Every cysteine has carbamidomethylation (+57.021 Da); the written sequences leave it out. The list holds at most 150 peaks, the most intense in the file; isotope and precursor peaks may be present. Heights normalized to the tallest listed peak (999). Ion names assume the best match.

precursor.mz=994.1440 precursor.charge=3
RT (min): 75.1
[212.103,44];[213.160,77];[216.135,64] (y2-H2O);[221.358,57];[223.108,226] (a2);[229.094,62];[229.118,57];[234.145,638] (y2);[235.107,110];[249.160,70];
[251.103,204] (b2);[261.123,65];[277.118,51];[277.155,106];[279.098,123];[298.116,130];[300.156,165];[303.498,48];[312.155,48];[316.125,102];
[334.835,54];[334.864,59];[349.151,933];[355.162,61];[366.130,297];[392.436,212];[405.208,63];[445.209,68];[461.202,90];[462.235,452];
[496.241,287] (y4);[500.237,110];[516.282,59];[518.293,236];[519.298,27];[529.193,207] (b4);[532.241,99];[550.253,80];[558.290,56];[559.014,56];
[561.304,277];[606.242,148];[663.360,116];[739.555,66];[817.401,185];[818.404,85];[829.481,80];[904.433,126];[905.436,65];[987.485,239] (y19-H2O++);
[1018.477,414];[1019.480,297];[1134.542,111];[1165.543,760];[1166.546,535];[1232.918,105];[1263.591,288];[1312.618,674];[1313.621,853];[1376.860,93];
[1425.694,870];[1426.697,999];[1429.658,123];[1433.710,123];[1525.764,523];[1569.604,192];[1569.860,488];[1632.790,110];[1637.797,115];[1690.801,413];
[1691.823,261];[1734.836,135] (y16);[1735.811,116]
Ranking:
1) YSYDLAYISGLPAHTGELGESFIFN[Deamidated]SK | 45%
2) another sequence or form | 55%
Neutral mass: 2979.410 Da

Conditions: The sample was prepared from Schistosoma mansoni. Proteolysis was carried out with trypsin.